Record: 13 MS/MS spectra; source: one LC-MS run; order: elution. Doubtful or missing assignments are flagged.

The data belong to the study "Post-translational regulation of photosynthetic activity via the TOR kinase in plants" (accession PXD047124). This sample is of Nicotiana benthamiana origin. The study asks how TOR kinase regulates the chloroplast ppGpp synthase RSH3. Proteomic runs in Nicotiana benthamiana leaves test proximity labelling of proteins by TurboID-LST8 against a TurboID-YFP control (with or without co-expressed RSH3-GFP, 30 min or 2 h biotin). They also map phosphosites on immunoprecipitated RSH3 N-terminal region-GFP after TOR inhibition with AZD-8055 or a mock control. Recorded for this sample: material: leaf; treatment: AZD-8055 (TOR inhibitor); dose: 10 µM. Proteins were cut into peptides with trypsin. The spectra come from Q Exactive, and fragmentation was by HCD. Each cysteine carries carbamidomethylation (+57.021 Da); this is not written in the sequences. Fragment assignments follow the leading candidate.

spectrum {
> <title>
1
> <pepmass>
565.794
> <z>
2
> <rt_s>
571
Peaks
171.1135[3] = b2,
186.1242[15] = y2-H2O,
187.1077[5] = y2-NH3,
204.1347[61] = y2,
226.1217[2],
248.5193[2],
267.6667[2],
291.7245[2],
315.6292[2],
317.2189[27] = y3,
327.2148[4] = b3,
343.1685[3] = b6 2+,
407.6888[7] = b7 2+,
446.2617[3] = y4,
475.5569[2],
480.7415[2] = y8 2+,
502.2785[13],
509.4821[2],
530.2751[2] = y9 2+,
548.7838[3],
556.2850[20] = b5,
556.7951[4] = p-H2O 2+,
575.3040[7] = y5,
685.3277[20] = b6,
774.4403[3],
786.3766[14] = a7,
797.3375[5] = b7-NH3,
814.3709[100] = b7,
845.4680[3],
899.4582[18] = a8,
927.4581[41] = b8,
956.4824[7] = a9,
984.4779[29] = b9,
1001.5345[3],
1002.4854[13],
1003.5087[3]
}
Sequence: AVRNDEELGK
Certainty: 0.99

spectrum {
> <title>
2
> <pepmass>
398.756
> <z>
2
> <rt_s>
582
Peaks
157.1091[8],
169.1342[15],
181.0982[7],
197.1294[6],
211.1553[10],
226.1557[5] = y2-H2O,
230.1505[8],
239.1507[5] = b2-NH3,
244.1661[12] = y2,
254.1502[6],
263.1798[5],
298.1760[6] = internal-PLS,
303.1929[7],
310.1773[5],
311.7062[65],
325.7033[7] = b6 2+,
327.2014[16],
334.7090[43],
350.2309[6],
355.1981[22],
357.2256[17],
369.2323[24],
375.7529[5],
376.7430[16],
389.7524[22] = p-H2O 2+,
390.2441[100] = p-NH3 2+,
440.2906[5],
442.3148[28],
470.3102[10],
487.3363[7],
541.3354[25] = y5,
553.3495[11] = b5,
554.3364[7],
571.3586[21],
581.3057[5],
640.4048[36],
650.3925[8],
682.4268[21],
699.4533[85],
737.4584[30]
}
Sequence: VRPLSPK
Certainty: 0.60

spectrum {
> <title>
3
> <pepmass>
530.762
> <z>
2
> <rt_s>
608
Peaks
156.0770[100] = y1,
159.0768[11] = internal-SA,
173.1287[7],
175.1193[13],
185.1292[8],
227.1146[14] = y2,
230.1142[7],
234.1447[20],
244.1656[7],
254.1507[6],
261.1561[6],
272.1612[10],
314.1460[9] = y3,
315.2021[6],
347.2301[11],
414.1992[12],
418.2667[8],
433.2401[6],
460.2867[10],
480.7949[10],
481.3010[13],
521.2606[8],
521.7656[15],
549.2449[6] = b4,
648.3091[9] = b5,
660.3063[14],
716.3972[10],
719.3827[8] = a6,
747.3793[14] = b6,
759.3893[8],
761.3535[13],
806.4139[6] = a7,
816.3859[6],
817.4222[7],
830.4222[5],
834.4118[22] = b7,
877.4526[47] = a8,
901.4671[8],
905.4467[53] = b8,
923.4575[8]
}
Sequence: YNRDVVSAH
Certainty: 0.99

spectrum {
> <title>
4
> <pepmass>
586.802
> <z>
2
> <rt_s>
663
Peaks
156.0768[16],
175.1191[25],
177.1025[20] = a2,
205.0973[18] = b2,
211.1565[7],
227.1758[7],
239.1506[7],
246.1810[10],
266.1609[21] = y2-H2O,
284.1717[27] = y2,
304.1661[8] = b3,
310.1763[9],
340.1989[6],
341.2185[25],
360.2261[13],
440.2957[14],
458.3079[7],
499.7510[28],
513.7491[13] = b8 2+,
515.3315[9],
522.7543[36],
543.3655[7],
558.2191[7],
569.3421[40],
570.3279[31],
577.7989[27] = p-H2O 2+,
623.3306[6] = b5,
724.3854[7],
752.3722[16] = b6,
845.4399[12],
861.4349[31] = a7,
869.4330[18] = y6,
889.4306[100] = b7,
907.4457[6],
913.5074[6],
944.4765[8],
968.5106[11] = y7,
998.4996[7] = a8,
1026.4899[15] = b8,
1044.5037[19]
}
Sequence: GFVYREHHK
Certainty: 0.99

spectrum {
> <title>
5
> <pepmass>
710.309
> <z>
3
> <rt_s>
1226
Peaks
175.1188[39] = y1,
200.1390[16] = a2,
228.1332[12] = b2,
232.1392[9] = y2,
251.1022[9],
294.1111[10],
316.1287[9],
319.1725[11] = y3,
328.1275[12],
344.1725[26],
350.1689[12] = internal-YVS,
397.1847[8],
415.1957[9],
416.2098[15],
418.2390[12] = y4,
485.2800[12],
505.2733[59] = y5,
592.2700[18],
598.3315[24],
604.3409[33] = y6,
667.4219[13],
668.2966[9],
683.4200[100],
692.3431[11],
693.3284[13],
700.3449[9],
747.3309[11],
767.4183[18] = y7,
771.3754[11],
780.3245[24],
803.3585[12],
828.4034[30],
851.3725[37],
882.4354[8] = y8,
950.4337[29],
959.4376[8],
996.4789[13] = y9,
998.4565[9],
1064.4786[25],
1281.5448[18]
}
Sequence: NLGN(deam)GEESNSENDYVSVSGR via the M+1 peak
Certainty: 0.75
Lower-ranked matches: NLGNGEESN(deam)SENDYVSVSGR via the M+1 peak - 0.15

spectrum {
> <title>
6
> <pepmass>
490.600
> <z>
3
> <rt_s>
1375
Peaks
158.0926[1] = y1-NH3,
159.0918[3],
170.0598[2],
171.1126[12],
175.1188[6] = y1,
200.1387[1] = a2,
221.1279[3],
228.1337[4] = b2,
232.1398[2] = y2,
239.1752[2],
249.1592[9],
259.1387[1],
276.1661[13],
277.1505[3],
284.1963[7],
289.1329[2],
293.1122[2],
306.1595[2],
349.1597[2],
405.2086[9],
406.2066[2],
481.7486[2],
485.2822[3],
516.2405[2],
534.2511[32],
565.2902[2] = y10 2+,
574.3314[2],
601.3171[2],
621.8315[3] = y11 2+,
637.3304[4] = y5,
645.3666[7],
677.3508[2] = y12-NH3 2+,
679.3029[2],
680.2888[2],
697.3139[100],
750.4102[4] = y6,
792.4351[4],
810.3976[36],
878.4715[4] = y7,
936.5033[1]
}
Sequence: VQIGGHQLYIEGR
Certainty: 0.90

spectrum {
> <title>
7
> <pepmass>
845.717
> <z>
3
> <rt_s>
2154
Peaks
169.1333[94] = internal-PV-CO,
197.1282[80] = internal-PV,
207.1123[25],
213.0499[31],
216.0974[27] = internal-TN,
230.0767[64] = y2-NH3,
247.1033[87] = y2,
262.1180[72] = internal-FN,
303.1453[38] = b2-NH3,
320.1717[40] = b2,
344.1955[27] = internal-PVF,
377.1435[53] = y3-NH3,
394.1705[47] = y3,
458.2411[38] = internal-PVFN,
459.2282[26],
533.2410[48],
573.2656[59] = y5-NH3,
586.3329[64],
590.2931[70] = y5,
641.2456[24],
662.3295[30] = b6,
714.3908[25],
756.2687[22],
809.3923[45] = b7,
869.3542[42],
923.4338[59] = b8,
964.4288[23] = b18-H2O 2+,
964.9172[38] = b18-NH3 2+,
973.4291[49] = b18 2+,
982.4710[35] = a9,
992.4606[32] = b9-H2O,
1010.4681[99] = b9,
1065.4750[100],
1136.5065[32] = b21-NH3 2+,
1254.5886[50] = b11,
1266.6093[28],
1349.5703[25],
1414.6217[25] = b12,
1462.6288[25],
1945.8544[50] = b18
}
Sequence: YRPSSAFNSPFCTTNSGAPVFNN
Certainty: 0.90

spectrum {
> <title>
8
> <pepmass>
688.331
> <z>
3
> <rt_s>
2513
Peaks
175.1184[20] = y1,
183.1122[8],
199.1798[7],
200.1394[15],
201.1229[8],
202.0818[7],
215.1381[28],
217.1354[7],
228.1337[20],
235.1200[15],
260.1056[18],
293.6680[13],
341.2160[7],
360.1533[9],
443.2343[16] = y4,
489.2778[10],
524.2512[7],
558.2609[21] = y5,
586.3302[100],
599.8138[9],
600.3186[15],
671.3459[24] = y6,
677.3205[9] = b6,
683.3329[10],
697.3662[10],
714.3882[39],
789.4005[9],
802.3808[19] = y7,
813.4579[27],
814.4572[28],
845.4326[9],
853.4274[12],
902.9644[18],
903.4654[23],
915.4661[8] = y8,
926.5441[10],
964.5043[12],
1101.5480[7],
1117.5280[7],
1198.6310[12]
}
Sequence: EAAYQ(deam)IINDELMLDGNPR
Certainty: 0.60
Lower-ranked matches: EAAYQIIN(deam)DELMLDGNPR - 0.15; EAAYQIINDELMLDGNPR via the M+1 peak - 0.10

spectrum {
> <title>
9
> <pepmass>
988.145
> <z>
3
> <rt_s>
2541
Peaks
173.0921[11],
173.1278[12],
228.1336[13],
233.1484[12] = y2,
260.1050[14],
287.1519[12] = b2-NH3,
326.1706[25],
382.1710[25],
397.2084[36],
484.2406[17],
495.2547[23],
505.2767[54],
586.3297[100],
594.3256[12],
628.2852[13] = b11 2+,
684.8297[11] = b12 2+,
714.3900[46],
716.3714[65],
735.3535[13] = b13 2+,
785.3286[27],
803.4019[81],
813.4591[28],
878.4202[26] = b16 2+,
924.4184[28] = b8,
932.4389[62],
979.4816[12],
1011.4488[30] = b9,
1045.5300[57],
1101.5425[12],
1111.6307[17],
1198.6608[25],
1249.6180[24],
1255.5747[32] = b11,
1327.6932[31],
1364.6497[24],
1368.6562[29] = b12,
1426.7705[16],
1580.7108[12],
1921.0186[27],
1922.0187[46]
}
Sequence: FRPSSAYDSPFLTTNAGGPVYNNVSSLT
Certainty: 0.90

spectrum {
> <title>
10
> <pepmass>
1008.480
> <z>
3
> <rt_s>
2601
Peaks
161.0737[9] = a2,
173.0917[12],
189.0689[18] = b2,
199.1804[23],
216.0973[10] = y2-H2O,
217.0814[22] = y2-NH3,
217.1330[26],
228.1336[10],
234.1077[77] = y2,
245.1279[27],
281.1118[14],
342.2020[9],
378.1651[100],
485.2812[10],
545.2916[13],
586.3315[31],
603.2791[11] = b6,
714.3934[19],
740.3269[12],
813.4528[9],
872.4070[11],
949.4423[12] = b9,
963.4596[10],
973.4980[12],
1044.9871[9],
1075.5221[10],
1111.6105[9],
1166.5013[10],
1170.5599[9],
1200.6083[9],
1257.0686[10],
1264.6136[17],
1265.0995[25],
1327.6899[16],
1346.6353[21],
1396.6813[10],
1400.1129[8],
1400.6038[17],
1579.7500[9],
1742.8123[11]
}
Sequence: GMVDSLFQAPTGTGTHHAVLQSYEYVSQ
Certainty: 0.60

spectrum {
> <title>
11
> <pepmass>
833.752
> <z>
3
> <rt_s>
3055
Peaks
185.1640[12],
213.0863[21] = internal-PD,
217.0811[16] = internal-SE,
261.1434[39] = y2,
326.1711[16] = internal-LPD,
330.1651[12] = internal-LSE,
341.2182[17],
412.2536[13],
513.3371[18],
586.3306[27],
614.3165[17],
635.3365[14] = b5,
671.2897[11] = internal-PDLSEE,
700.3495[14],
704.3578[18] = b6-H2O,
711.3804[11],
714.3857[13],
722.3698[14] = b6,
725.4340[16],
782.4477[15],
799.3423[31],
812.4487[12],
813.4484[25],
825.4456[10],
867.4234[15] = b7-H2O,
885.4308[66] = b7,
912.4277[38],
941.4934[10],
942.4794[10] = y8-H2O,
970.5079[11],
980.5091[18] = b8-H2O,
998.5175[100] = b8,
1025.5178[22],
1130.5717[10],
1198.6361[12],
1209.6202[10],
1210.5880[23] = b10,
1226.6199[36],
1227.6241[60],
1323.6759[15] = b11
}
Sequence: KYETLSYLPDLSEEQLLSEIE
Certainty: 0.90

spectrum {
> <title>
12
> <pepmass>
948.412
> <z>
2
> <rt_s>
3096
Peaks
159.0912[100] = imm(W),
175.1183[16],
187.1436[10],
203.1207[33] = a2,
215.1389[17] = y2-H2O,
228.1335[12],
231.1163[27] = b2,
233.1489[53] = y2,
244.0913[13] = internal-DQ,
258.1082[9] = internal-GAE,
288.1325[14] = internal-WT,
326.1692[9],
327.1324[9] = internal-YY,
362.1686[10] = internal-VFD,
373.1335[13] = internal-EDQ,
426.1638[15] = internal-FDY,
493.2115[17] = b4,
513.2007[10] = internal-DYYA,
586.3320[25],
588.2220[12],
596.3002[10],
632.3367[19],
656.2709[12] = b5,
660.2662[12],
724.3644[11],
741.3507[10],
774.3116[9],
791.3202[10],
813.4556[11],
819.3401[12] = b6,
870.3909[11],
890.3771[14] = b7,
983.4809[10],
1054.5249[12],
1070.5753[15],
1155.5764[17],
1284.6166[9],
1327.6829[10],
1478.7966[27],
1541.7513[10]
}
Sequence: MVFDYYASGAEDQWTL
Certainty: 0.90

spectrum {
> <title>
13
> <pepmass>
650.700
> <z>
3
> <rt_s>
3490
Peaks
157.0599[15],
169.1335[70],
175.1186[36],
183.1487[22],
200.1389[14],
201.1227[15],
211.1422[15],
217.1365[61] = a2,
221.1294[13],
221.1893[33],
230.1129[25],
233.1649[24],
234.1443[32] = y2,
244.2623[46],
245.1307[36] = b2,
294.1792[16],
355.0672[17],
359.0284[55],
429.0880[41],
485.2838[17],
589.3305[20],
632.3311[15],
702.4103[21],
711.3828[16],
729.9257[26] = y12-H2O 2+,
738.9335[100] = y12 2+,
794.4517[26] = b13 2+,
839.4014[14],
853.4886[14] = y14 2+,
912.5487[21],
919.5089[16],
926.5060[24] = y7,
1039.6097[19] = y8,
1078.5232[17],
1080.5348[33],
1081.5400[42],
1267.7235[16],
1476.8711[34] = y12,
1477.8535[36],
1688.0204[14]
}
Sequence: IMTQPINLIFRFLQ(deam)SK
Certainty: 0.75